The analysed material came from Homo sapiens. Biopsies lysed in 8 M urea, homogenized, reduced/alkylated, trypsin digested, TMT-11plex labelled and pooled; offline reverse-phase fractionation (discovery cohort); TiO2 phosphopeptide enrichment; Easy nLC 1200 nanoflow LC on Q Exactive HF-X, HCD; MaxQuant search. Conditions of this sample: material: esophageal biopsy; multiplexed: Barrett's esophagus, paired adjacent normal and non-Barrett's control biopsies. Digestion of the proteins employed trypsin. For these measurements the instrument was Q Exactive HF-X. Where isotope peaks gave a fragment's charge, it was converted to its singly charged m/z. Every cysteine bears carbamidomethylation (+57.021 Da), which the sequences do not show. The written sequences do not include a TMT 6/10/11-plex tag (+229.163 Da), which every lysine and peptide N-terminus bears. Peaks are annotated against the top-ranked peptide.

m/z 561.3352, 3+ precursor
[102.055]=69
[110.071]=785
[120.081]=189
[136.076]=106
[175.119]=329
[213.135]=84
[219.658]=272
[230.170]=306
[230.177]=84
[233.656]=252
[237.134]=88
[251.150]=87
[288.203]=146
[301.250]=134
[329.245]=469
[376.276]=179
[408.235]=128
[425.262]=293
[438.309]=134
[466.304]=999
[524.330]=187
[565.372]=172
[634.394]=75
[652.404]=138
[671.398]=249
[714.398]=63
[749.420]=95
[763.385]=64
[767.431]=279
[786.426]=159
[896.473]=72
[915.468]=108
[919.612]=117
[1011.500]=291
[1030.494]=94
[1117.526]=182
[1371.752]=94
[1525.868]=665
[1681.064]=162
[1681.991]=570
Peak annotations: y_1 +K at 376.276, y_3 +KW at 919.612, b_5 at 763.385, precursor at 1681.991, tag ion at 230.170
Leading candidate: SVTMDKWK (prob. 90%)
Elemental formula: C68[13C]12H131N14[15N]3O19S
Precursor error: -0.2 ppm
Protein's organism: Homo sapiens